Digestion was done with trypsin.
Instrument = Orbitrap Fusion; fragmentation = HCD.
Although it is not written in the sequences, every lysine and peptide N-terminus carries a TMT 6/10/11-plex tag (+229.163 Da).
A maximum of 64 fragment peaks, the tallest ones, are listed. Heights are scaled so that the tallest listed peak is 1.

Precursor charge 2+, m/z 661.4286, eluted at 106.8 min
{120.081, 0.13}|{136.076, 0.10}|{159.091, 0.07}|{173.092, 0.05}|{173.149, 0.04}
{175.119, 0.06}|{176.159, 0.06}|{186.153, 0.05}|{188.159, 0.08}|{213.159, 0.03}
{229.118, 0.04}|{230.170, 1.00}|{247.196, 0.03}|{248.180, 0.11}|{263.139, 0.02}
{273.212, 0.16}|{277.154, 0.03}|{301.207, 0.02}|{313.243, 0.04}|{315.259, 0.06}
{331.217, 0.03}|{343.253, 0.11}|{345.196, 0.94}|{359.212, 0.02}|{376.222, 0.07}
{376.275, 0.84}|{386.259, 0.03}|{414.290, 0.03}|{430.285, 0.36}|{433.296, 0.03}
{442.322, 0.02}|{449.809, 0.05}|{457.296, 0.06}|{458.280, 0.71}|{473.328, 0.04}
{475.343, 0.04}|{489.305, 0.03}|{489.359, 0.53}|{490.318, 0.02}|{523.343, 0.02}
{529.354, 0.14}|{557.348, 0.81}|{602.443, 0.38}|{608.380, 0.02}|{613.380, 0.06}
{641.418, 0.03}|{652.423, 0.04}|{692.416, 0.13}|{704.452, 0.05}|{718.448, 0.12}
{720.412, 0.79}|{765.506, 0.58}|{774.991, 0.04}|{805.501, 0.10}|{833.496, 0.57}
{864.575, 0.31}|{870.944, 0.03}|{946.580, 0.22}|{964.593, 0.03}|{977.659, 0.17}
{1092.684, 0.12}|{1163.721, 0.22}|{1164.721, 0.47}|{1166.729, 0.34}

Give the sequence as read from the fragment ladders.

The precursor's neutral mass is 1320.843 Da, given m/z 661.4286 and charge 2+.

Here is the y series, read from the C-terminus and starting from water plus a proton (19.018):
y1 376.275: +357.257 = K(+229.16)
y2 489.359: +113.084 = L/I
y3 602.443: +113.084 = L/I
y4 765.506: +163.063 = Y
y5 864.575: +99.069 = V
y6 977.659: +113.084 = L/I
From the last y ion up to MH+: 344.19 = D with the terminal +229.16

b series read N-terminus first; origin at a proton (1.007):
b1 345.196: +344.189 = D with the terminal +229.16
b2 458.280: +113.084 = L/I
b3 557.348: +99.068 = V
b4 720.412: +163.064 = Y
b5 833.496: +113.084 = L/I
b6 946.580: +113.084 = L/I
The gap from the last b ion to the whole peptide (MH+, less water) is 357.26, which corresponds to K(+229.16)

The matched peptide is DIVYLLK, calculated mass 1320.842 Da. The mass differences alone cannot distinguish L from I.

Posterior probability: 99%
Assignments: 230.170 -> cleaved tag | 345.196 -> b(1) | 376.275 -> y(1) | 557.348 -> b(3) | 720.412 -> b(4) | 458.280 -> b(2) | 765.506 -> y(4) | 833.496 -> b(5) | 489.359 -> y(2) | 602.443 -> y(3) | 430.285 -> a(2) | 864.575 -> y(5) | 946.580 -> b(6) | 977.659 -> y(6) | 529.354 -> a(3) | 692.416 -> a(4) | 805.501 -> a(5) | 136.076 -> immonium Y | 376.222 -> internal-IVY | 652.423 -> precursor-H2O(2+) | 277.154 -> internal-YL | 213.159 -> internal-IV | 489.305 -> internal-IVYL | 263.139 -> internal-VY